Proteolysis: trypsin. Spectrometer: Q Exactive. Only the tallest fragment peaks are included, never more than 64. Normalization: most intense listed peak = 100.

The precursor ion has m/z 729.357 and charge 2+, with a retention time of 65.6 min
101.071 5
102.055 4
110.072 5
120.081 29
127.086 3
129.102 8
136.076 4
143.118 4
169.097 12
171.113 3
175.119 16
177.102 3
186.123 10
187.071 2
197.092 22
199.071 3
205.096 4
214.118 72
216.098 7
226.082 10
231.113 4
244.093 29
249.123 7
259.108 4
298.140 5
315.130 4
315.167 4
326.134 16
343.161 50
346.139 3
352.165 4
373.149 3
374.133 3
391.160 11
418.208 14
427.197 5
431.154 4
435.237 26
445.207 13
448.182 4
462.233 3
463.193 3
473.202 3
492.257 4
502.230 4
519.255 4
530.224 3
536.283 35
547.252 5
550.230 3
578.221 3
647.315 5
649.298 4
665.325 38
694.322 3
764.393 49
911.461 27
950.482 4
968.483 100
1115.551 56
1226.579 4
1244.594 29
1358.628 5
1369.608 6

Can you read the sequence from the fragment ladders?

The 2+ precursor at m/z 729.357 corresponds to a neutral mass of 1456.699 Da.

y series, read from the C-terminus, beginning at water plus a proton (19.018):
y1 175.119: +156.101 = R
y3 435.237: +260.118 = a gap that fits L/I + M(+15.99), or P + Y (order open)
y4 536.283: +101.046 = T
y5 665.325: +129.042 = E
y6 764.393: +99.068 = V
y7 911.461: +147.068 = F
y8 968.483: +57.022 = G
y9 1115.551: +147.068 = F
y10 1244.594: +129.043 = E
y11 1358.628: +114.034 = N
MH+ minus the last y ion: 99.08 = V

Reading from the N-terminal end, the b series starts at a proton (1.007):
b2 214.118: +213.111 = a gap that fits G + R, or N + V (order open)
b3 343.161: +129.043 = E
b5 547.252: +204.091 = a gap that fits F + G (order open)
b6 694.322: +147.070 = F

The steps fix VNEFGFVET[260.118]R, where a mass stands for residues that they leave open.

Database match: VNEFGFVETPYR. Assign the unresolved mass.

The gap of 260.118 is PY, calculated 260.116.
The peptide's calculated mass is 1456.699 Da.

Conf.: 0.99
Matched peaks: 175.119 is y1 +R, 435.237 is y3 +PY, 536.283 is y4 +T, 665.325 is y5 +E, 764.393 is y6 +V, 911.461 is y7 +F, 968.483 is y8 +G, 1115.551 is y9 +F, 1244.594 is y10 +E, 1358.628 is y11 +N, 214.118 is b2 +VN, 343.161 is b3 +E, 547.252 is b5 +FG, 694.322 is b6 +F, 418.208 is y3-NH3, 519.255 is y4-NH3, 647.315 is y5-H2O, 1226.579 is y10-H2O, 197.092 is b2-NH3, 326.134 is b3-NH3, 473.202 is b4-NH3, 530.224 is b5-NH3, 186.123 is a2, 315.167 is a3, 177.102 is internal FG-CO, 205.096 is internal FG, 216.098 is internal NE-CO, 226.082 is internal NE-H2O, 244.093 is internal NE, 352.165 is internal FGF, 373.149 is internal NEF-H2O, 391.160 is internal NEF, 448.182 is internal NEFG, 102.055 is imm(E), 120.081 is imm(F), 136.076 is imm(Y)